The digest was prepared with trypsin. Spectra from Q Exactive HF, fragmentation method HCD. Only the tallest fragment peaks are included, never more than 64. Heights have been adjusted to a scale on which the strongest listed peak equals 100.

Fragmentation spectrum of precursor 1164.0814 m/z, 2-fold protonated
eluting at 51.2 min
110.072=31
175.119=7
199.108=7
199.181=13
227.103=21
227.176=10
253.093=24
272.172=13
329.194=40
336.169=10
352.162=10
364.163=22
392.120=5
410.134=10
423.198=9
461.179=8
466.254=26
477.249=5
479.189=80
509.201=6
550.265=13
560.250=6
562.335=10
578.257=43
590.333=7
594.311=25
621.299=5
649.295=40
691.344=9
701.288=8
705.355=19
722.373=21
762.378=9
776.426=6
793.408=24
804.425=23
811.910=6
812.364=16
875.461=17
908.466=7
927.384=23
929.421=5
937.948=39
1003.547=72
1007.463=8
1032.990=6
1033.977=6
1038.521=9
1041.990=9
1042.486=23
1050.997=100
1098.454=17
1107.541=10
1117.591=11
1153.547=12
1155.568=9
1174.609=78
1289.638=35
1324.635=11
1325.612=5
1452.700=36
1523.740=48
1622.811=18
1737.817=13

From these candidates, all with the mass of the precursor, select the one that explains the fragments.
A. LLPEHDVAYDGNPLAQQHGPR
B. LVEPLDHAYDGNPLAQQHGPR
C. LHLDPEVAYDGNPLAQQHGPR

(A)
Count of matched b and y ions: 28 for A, 20 for B and 23 for C.

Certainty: firm
Fragment annotation:
imm H: 110.072
y(1): 175.119
int PE-28: 199.108
a(2): 199.181
int PE: 227.103
b(2): 227.176
int HD: 253.093
y(2): 272.172
y(3): 329.194
int HDV: 352.162
int PEH: 364.163
int HDVA: 423.198
y(4): 466.254
int LPEH: 477.249
int PEHD: 479.189
a(5): 562.335
int PEHDV: 578.257
b(5): 590.333
y(5): 594.311
int PEHDVA: 649.295
b(6): 705.355
y(6): 722.373
y(14)^2+: 762.378
y(7): 793.408
b(7): 804.425
y(15)^2+: 811.910
b(8): 875.461
y(17)^2+: 937.948
y(9): 1003.547
b(9): 1038.521
y(19)-18^2+: 1041.990
y(19)-17^2+: 1042.486
y(19)^2+: 1050.997
y(20)^2+: 1107.541
y(10): 1117.591
b(10): 1153.547
prec-17^2+: 1155.568
y(11): 1174.609
y(12): 1289.638
b(12): 1324.635
y(13): 1452.700
y(14): 1523.740
y(15): 1622.811
y(16): 1737.817